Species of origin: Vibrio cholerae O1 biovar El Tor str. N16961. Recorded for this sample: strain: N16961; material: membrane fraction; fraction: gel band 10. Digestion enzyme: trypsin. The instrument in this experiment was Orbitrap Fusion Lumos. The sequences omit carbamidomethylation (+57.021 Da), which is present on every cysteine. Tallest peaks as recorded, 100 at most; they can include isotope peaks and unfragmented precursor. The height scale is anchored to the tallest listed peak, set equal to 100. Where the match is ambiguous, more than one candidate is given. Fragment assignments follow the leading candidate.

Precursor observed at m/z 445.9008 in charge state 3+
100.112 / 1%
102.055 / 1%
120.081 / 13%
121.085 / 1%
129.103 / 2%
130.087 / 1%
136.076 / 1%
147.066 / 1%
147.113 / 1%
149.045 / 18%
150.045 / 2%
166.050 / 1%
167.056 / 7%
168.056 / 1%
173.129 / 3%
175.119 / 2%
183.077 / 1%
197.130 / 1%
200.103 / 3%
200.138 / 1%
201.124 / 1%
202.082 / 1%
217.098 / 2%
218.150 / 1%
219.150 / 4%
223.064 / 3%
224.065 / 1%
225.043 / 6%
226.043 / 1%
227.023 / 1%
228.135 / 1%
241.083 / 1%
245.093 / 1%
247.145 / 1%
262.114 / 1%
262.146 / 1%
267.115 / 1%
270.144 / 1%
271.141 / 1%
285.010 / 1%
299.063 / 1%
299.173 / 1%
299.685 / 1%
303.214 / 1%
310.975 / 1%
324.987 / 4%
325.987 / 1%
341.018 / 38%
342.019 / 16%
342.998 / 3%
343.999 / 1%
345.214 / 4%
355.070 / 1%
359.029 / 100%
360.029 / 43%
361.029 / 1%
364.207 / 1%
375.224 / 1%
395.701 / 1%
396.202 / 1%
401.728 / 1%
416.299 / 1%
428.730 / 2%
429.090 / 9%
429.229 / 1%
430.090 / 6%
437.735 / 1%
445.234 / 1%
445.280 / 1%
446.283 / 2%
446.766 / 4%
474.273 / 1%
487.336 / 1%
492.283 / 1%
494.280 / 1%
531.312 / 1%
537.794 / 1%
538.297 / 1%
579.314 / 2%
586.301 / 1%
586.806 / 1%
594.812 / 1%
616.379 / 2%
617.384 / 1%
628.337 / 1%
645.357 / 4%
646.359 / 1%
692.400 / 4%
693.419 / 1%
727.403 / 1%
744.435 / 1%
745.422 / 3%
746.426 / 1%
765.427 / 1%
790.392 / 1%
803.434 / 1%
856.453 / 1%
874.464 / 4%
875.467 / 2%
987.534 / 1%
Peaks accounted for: y1 +R (175.119); y2 +K (303.214); y3 +I (416.299); y4 +A (487.336); y5 +E (616.379); y6 +E (745.422); y7 +E (874.464); y7^2+ (437.735); y8^2+ +L (494.280); y9^2+ +S (537.794); y10^2+ +N (594.812); y3-NH3^2+ (200.138); y5-H2O^2+ (299.685); y6-H2O^2+ (364.207); y7-H2O (856.453); y7-H2O^2+ (428.730); y10-NH3^2+ (586.301); b2-NH3 (245.093); imm(E) (102.055); imm(F) (120.081); imm(F) iso1 (121.085); y7-H2O^2+ iso1 (429.229); y9^2+ iso1 (538.297); y10-NH3^2+ iso1 (586.806); y5 iso1 (617.384); y6 iso1 (746.426); y7 iso1 (875.467)
Rank 1: FNSLEEEAIKR (90%)
Chemical formula: C58H94N16O20; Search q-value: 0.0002; Order taken from the database: none